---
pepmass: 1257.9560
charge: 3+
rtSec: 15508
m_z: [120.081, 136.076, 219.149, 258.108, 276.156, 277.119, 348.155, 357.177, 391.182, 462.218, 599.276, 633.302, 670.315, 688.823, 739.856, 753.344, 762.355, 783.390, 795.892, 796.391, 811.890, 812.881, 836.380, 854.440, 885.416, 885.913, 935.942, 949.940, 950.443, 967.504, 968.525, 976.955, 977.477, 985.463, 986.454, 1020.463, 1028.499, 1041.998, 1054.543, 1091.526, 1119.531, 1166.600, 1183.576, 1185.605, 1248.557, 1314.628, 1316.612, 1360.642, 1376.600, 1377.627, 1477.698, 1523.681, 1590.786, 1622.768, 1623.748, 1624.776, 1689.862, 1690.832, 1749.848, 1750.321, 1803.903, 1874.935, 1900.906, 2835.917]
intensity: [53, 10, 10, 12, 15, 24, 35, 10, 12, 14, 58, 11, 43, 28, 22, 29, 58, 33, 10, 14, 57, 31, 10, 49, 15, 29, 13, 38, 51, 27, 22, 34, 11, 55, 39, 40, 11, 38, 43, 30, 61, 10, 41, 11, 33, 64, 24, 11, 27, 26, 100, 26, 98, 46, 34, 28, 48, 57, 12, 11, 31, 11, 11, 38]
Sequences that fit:
- EFREEESLVEQFVFEALVIYMESLALAHADEK (confidence 0.99)
Elemental formula: C171H259N39O55S | Error: +1.9 ppm | Explained intensity: 74% | Bond coverage: 24 of 31 | Neutral mass: 3770.846 Da
Assigned peaks:
- 120.081: imm F
- 136.076: imm Y
- 258.108: int. EQ
- 276.156: y2+
- 277.119: b2+
- 348.155: int. FEA
- 357.177: int. VEQ
- 391.182: y3+
- 462.218: y4+
- 599.276: y5+
- 670.315: y6+
- 688.823: b11++
- 753.344: b12-H2O++
- 762.355: b12++
- 783.390: y7+
- 795.892: y14++
- 796.391: y14++ isotope
- 811.890: b13++
- 854.440: y8+
- 885.416: b14++
- 885.913: b14++ isotope
- 949.940: b15++
- 950.443: b15++ isotope
- 967.504: y9+
- 976.955: b16-NH3++
- 985.463: b16++
- 1020.463: b8+
- 1041.998: b17++
- 1054.543: y10+
- 1091.526: b18++
- 1119.531: b9+
- 1183.576: y11+
- 1248.557: b10+
- 1314.628: y12+
- 1477.698: y13+
- 1523.681: b12+
- 1590.786: y14+
- 1622.768: b13+
- 1689.862: y15+

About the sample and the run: The sample is from Homo sapiens. Sample details: material: cell line; strain: TOV112DR. The proteins had been digested by trypsin. Fragmentation: HCD.